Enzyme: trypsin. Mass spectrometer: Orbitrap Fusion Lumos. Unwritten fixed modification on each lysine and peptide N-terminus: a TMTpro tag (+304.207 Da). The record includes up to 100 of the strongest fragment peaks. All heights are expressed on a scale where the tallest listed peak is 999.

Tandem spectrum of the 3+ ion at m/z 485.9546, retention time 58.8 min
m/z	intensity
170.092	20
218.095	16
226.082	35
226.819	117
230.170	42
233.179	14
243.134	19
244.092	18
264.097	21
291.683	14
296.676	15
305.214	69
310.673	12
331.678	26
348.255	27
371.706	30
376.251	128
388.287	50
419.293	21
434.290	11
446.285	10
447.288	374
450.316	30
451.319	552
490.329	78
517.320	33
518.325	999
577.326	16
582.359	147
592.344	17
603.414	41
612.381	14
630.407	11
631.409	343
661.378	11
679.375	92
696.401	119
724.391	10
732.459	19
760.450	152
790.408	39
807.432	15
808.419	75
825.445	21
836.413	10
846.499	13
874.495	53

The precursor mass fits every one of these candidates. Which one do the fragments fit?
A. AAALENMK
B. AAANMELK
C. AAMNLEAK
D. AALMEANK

The answer is A. Count the b and y ions that match: 11 for A, 4 for B, 3 for C and 3 for D.

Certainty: 99%
Assigned peaks:
| m/z | ion |
|---|---|
| 226.082 | internal EN-H2O |
| 243.134 | internal LE |
| 244.092 | internal EN |
| 291.683 | y2^2 |
| 305.214 | whole tag |
| 348.255 | a1 |
| 376.251 | b1 |
| 419.293 | a2 |
| 434.290 | y1-NH3 |
| 447.288 | b2 |
| 451.319 | y1 |
| 490.329 | a3 |
| 518.325 | b3 |
| 582.359 | y2 |
| 603.414 | a4 |
| 631.409 | b4 |
| 679.375 | y3-NH3 |
| 696.401 | y3 |
| 732.459 | a5 |
| 760.450 | b5 |
| 807.432 | y4-H2O |
| 808.419 | y4-NH3 |
| 825.445 | y4 |
| 846.499 | a6 |
| 874.495 | b6 |